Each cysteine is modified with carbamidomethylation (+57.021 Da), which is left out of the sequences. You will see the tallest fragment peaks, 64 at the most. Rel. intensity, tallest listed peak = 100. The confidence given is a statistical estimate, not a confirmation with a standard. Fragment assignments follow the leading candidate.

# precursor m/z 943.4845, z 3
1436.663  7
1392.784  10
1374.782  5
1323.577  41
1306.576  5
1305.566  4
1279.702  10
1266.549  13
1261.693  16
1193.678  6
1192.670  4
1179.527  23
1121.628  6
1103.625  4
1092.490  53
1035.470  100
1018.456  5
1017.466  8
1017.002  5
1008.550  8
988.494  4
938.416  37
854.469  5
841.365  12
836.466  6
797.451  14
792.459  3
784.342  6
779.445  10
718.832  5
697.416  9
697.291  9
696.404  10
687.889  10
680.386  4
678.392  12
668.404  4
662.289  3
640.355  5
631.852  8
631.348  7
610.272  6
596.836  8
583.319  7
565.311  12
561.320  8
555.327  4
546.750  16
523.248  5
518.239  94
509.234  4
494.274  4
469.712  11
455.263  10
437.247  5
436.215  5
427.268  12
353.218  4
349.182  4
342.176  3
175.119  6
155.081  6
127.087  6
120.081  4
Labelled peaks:
int(GP-CO): 127.087
int(GP): 155.081
y_1: 175.119
b_5: 342.176
y_3: 349.182
a_6: 427.268
y_4: 436.215
b_6-H2O: 437.247
b_6: 455.263
y_10++: 469.712
b_7-H2O: 494.274
y_11-H2O++: 509.234
y_11++: 518.239
y_5: 523.248
y_12++: 546.750
a_8: 555.327
b_8-H2O: 565.311
b_8: 583.319
y_6: 610.272
y_15++: 662.289
b_9-H2O: 678.392
b_9: 696.404
y_16++: 718.832
b_10-H2O: 779.445
y_8: 784.342
b_10: 797.451
b_11-H2O: 836.466
y_9: 841.365
b_11: 854.469
y_10: 938.416
b_13: 1008.550
y_11-H2O: 1017.466
y_11: 1035.470
y_12: 1092.490
b_14-H2O: 1103.625
b_14: 1121.628
y_13: 1179.527
b_15: 1192.670
b_15 13C: 1193.678
b_16-H2O: 1261.693
y_14: 1266.549
b_16: 1279.702
y_15-H2O: 1305.566
y_15-H2O 13C: 1306.576
y_15: 1323.577
b_17-H2O: 1374.782
b_17: 1392.784
y_16: 1436.663
Putative peptide: GGLGGLGALTGPGLASLLGSSGPPGSSSSSSSR (99%)
Modifications: none
Theoretical neutral mass: 2827.4312 Da
Taxon: Homo sapiens
Measured neutral mass: 2827.432 Da

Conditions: The analysed material came from Homo sapiens. Fragmented by HCD.